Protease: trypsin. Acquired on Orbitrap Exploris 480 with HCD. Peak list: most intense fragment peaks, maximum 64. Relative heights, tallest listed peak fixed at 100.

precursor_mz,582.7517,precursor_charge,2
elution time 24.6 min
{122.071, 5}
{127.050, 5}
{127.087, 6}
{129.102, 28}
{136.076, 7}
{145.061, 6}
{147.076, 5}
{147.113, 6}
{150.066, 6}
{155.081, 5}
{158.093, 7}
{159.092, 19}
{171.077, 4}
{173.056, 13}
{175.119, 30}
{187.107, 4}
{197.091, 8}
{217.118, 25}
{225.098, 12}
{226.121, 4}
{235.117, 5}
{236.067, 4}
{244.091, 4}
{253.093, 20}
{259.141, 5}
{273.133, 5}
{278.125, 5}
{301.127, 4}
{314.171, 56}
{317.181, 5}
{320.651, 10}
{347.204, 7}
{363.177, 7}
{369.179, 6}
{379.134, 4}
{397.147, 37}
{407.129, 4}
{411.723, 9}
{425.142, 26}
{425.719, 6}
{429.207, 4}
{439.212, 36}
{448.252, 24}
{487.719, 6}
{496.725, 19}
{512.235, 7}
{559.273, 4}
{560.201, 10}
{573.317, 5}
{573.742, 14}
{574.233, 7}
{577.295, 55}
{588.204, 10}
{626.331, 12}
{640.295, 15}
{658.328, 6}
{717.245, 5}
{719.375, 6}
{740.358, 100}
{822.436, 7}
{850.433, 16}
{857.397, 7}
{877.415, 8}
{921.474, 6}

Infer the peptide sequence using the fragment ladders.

Precursor m/z 582.7517 at 2+ works out to 1163.489 Da neutral mass.

The y-ion series, read from the C-terminus, with a start of 19.018 (water plus a proton):
y1 175.119: +156.101 = R
y3 347.204: +172.085 = maybe A + T; order not shown
y4 448.252: +101.048 = T
y5 577.295: +129.043 = E
y6 740.358: +163.063 = Y
y7 877.415: +137.057 = H
From the end of the y ladder to the whole peptide (MH+): 287.08 = unidentified residues

Stepping through the b ions from the N-terminus, beginning from a proton (1.007):
b2 173.056: +172.049 = maybe D + G; order not shown
b4 425.142: +252.086 = maybe D + H; order not shown
b5 588.204: +163.062 = Y
b6 717.245: +129.041 = E

Across the two ladders, b 173.056 to the complement of y 877.415: 115.03 = D

Together the steps give [172.049]DHYET[172.085]R, with each open stretch written as its mass.

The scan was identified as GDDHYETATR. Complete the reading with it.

GD accounts for the 172.049 gap (calc. 172.048).
AT accounts for the 172.085 gap (calc. 172.085).
Calculated mass 1163.484 Da; observed 1163.489 Da.

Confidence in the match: 99%
Annotation:
136.076 → imm Y
145.061 → a2+
158.093 → y1-NH3+
173.056 → b2+
175.119 → y1+
225.098 → internal-DH-CO
253.093 → internal-DH
259.141 → y2-NH3+
273.133 → internal-HY-CO
301.127 → internal-HY
347.204 → y3+
397.147 → a4+
407.129 → b4-H2O+
425.142 → b4+
439.212 → y7++
448.252 → y4+
487.719 → y8-H2O++
496.725 → y8++
573.742 → precursor-H2O++
574.233 → precursor-NH3++
577.295 → y5+
588.204 → b5+
717.245 → b6+
740.358 → y6+
877.415 → y7+